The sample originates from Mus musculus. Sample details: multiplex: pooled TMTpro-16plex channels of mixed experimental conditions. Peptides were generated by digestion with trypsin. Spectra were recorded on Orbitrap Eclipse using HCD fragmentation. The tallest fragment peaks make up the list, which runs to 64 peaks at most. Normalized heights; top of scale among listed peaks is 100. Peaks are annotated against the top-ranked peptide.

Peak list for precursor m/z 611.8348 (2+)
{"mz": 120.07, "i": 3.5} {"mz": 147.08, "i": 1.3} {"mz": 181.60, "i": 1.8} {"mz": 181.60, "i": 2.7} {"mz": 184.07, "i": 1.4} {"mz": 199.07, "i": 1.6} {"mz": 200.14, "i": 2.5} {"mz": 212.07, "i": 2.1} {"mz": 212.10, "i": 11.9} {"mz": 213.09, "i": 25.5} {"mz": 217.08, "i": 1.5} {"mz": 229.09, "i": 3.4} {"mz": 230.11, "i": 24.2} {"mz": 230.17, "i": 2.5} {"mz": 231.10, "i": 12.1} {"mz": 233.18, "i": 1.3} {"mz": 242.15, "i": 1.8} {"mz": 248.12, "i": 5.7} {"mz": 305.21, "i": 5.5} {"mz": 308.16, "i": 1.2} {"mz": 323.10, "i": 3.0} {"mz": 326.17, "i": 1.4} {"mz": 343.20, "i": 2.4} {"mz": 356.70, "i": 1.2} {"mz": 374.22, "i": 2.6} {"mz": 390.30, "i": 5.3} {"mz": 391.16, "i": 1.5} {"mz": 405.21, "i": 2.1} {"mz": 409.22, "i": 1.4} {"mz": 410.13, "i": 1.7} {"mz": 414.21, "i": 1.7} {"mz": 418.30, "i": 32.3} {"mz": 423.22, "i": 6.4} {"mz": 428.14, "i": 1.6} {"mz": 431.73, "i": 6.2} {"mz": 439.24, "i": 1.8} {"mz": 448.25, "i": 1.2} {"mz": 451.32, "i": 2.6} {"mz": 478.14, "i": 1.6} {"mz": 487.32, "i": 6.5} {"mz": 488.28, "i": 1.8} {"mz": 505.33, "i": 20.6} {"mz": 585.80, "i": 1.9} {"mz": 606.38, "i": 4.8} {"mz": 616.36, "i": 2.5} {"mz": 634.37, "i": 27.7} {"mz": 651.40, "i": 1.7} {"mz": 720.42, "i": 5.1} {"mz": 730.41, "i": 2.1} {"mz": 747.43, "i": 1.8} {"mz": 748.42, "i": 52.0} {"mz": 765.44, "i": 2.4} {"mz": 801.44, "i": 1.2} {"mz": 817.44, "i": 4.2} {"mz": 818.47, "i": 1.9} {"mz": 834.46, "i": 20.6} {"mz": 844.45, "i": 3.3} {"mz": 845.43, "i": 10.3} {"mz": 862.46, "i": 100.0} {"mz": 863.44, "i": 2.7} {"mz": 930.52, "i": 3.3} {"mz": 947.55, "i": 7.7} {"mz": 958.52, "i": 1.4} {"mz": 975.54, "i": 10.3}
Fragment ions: y1 +T at 120.07, y2 +Q at 248.12, b1 +[TMTpro]-L at 418.30, b2 +S at 505.33, b3 +E at 634.37, b4 +N at 748.42, b5 +N at 862.46, b6 +I at 975.54, y2-H2O at 230.11, y2-NH3 at 231.10, y3-H2O at 343.20, b2-H2O at 487.32, b3-H2O at 616.36, b4-H2O at 730.41, b5-H2O at 844.45, b5-NH3 at 845.43, b6-NH3 at 958.52, a1 at 390.30, a3 at 606.38, a4 at 720.42, a5 at 834.46, a6 at 947.55, int(SE-H2O) at 199.07, int(SE) at 217.08, int(NN) at 229.09, int(IQ) at 242.15, cleaved tag at 305.21
ID: [TMTpro]-LSENNIQT
Probability: 0.99
PTMs: a TMTpro tag on the N-terminus | Chemical formula: C45[13C]7H88N12[15N]2O19 | Calculated monoisotopic mass: 1221.6526 Da | Precursor error: +2.0 ppm | Share of listed intensity explained: 77% | Bonds covered: 7 of 7 | From protein: Integrin beta-1 (Itgb1, P09055) | Species: Mus musculus | Cleavage: one end was not made by the enzyme | Order not shown by the fragments: none